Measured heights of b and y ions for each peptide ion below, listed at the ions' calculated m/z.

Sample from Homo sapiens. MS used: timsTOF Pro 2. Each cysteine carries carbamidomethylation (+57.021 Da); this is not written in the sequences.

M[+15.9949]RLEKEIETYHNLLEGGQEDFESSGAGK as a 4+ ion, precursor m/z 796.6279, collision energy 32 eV
204.1343 371 y2
275.1714 580 y3
332.1928 871 y4
391.6876 520 y8++
419.2249 540 y5
449.2010 594 y9++
458.7497 675 b7++
506.2569 790 y6
513.7224 533 y10++
523.2710 506 b8++
577.7516 621 y11++
606.2624 317 y12++
634.7731 742 y13++
635.2995 959 y7
655.3265 655 b10++
674.3654 432 b5
699.2944 601 y14++
723.8560 459 b11++
755.8364 641 y15++
780.8774 911 b12++
782.3679 567 y8
803.4080 385 b6
837.4194 526 b13++
893.9614 412 b14++
897.3948 776 y9
958.4827 391 b15++
986.9935 446 b16++
1015.5042 729 b17++
1026.4375 81 y10
1079.5334 999 b18++
1134.5062 466 y21++
1144.0548 391 b19++
1154.4960 797 y11
1201.5682 364 b20++
1211.5175 297 y12
1268.5389 290 y13
1309.6456 61 b10
1510.6656 230 y15

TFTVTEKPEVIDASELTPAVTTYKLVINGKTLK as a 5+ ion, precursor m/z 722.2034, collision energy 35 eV
249.1234 91 b2
350.1711 528 b3
361.2445 429 y3
449.2395 169 b4
493.3239 718 y9++
546.3610 148 y5
550.2872 162 b5
566.7979 549 b10++
623.3399 711 b11++
660.4039 464 y6
679.3297 197 b6
680.8534 732 b12++
689.4268 535 y12++
716.3719 682 b13++
739.9507 689 y13++
773.4880 577 y7
789.4849 950 y14++
807.4247 324 b7
824.4092 246 b15++
825.0035 457 y15++
872.5564 295 y8
873.5298 999 y16++
904.4775 464 b8
924.0536 506 y17++
980.5957 500 y18++
985.6404 633 y9
1015.5201 415 b19++
1033.5200 183 b9
1045.1169 373 y19++
1088.6331 492 y20++
1113.7354 401 y10
1132.5885 485 b10
1245.6725 310 b11
1276.7987 408 y11
1431.7366 345 b13

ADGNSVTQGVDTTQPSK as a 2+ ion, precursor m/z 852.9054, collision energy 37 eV
331.1976 555 y3
358.1357 167 b4
445.1678 296 b5
459.2562 354 y4
544.2361 406 b6
560.3038 497 y5
645.2839 301 b7
661.3516 478 y6
773.3424 511 b8
776.3785 363 y7
830.3639 363 b9
875.4469 335 y8
929.4323 234 b10
932.4683 999 y9
1044.4592 268 b11
1060.5270 363 y10
1145.5070 124 b12
1161.5746 899 y11
1260.6431 306 y12
1347.6750 96 y13
1374.6132 91 b14

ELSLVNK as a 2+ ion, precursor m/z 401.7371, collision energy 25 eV
261.1557 342 y2
330.1660 314 b3
360.2242 540 y3
473.3082 508 y4
542.3184 306 b5
560.3402 999 y5
673.4243 214 y6

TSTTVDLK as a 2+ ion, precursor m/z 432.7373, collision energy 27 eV
260.1969 712 y2
375.2238 663 y3
474.2922 999 y4
575.3399 317 y5
676.3876 959 y6
763.4196 880 y7

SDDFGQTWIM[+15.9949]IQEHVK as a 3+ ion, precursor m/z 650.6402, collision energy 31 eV
318.0932 790 b3
383.2401 590 y3
450.7340 847 y7++
512.2827 314 y4
600.3157 676 y9++
640.3413 695 y5
650.8395 999 y10++
743.3796 799 y12++
753.4254 590 y6
816.9138 666 y13++
874.4272 685 y14++
900.4608 390 y7
1013.5448 438 y8
1199.6241 790 y9

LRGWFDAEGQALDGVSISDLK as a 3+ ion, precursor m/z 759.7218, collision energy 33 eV
260.1969 543 y2
375.2238 411 y3
462.2558 181 y4
488.2378 500 b8++
513.2932 500 b4
559.3086 88 y11++
575.3399 98 y5
580.7778 612 b10++
616.2964 343 b11++
623.3379 353 y12++
660.3616 162 b5
662.3719 333 y6
730.3519 397 b13++
751.8885 264 y15++
761.4404 245 y7
775.3886 328 b6
818.4618 206 y8
846.4257 157 b7
933.4888 999 y9
975.4683 113 b8
1004.4866 240 y19++
1032.4897 113 b9
1046.5729 220 y10
1082.5371 211 y20++
1117.6100 191 y11
1160.5483 328 b10
1231.5854 147 b11
1302.6899 181 y13